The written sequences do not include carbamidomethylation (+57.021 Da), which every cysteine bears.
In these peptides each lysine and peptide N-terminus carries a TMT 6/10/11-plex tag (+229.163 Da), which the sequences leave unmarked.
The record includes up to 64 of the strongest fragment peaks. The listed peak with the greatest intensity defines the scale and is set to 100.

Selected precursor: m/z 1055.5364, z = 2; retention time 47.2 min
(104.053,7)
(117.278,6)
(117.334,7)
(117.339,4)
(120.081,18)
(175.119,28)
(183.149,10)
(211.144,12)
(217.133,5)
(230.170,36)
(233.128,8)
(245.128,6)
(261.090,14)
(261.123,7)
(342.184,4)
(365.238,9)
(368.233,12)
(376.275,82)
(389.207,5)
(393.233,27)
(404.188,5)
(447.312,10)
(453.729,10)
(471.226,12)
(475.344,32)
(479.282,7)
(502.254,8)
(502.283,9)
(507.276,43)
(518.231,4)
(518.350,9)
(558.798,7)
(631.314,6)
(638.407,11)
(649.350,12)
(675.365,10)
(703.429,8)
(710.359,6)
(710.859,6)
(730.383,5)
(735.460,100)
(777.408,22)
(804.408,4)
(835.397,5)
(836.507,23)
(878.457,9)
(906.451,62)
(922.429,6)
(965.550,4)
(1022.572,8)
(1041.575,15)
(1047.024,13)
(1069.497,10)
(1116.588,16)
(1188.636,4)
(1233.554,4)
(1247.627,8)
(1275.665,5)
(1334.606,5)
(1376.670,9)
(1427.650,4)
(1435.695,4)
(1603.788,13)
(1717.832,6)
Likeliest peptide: YNPACSFPTIVLNGGDR
ID confidence: 99%
Close rivals: nothing close
Chemical formula: C90[13C]4H145N24[15N]O28S
Calculated monoisotopic mass: 2109.0516 Da
Explained intensity: 31%
Cleavages seen: 11 of 16
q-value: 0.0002
Organism: Oceanidesulfovibrio marinus
Measured neutral mass: 2109.058 Da
Order taken from the database: P3-A4, P8-I10, G14-D16
Peak labels: 507.276 = b2, 230.170 = whole tag, 175.119 = y1, 393.233 = b1, 120.081 = immonium F, 1041.575 = y10, 1603.788 = y15, 1047.024 = precursor-NH3^2, 1069.497 = b7, 675.365 = b4, 365.238 = a1, 479.282 = a2, 631.314 = y6, 922.429 = b6, 1717.832 = y16, 1275.665 = y12, 835.397 = b5, 730.383 = y7, 404.188 = y4, 1435.695 = y13, 518.231 = y5, 1188.636 = y11

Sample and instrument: The sample was sourced from Oceanidesulfovibrio marinus. Sample conditions: run type: fraction series; strain: CS1; material: cells. Proteins were subjected to digestion with trypsin. Acquisition: HCD on Q Exactive Plus.